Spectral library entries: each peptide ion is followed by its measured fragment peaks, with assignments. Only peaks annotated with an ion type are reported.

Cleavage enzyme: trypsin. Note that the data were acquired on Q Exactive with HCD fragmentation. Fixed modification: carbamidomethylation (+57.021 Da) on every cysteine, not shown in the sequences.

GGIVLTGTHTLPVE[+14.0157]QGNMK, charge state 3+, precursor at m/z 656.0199
-----
(129.1025,57) [y1-H2O]
(130.0865,20) [y1-NH3]
(147.1131,34) [y1]
(200.1397,21) [a3]
(228.1346,100) [b3]
(270.1816,11) [int(GIV)]
(278.1537,16) [y2]
(299.2081,18) [a4]
(327.2033,22) [b4]
(352.2000,7) [int(HTL)]
(392.1981,9) [y3]
(397.1828,17) [int(TGTH)]
(449.2180,29) [y4]
(468.2447,9) [int(PVE[+14.0157]Q)]
(560.2509,16) [y5-NH3]
(577.2772,13) [y5]
(625.3245,10) [y11-H2O++]
(634.3246,8) [y11++]
(720.3343,31) [y6]
(819.4063,12) [y7]
(899.4302,11) [y8-NH3]
(916.4565,82) [y8]
(1029.5425,16) [y9]
(1130.5875,15) [y10]
-----
Estimated probability: 0.90

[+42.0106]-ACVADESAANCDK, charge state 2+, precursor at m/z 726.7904
-----
(129.1024,11) [y1-H2O]
(130.0862,4) [y1-NH3]
(133.0431,14) [C(cam) immonium]
(147.1129,9) [y1]
(187.0712,4) [int(AD)]
(232.1117,19) [int(CV-CO)]
(245.0768,5) [int(DE)]
(246.0909,27) [a2]
(256.0750,11) [b2-H2O]
(260.1065,6) [int(CV)]
(262.1398,10) [y2]
(274.0858,100) [b2]
(275.0830,8) [int(NC)]
(276.0645,6) [int(CD)]
(314.0992,3) [int(DES-H2O)]
(316.1142,4) [int(ADE)]
(331.1414,3) [int(CVA)]
(332.1091,4) [int(DES)]
(345.1601,4) [a3]
(346.1191,3) [int(ANC)]
(355.1430,5) [b3-H2O]
(373.1543,16) [b3]
(390.1079,6) [int(NCD)]
(403.1468,3) [int(ADES)]
(404.1570,4) [y3-H2O]
(405.1435,3) [y3-NH3]
(422.1707,36) [y3]
(444.1914,3) [b4]
(461.1456,5) [int(ANCD)]
(519.1875,15) [y4-NH3]
(536.2140,34) [y4]
(590.2251,7) [y5-NH3]
(607.2513,33) [y5]
(661.2631,3) [y6-NH3]
(678.2878,18) [y6]
(765.3210,25) [y7]
(876.3526,6) [y8-H2O]
(894.3616,16) [y8]
(1009.3904,18) [y9]
(1062.4170,3) [y10-H2O]
(1063.3965,4) [y10-NH3]
(1080.4270,34) [y10]
(1179.4961,13) [y11]
-----
Estimated probability: 0.85